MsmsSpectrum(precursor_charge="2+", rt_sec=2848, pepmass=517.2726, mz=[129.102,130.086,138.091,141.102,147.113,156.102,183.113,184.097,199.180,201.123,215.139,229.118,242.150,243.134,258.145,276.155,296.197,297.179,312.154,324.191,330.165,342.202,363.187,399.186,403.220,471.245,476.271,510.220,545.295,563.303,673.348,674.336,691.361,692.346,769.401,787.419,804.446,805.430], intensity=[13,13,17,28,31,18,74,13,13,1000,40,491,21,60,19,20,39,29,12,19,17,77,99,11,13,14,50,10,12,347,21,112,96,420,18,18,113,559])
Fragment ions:
147.113 y1
276.155 y2
363.187 y3
476.271 y4
563.303 y5
692.346 y6
805.430 y7
403.220 y7 2+
229.118 b2
342.202 b3
471.245 b4
129.102 y1-H2O
130.086 y1-NH3
258.145 y2-H2O
545.295 y5-H2O
674.336 y6-H2O
787.419 y7-H2O
324.191 b3-H2O
201.123 a2
215.139 int LQ(deam)-CO
243.134 int LQ(deam)
312.154 int LQ(deam)S-H2O
330.165 int LQ(deam)S
Proposed sequence: DLLQ(deam)SLSEK (confidence 99%)
Mods: deamidation on Q4
Chemical formula: C44H76N10O18
Theoretical neutral mass: 1032.5339 Da
Precursor error: -3.2 ppm
Intensity explained: 87%
Protein's organism: Homo sapiens

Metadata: Material from Homo sapiens was analysed. Digestion: trypsin. These are HCD spectra.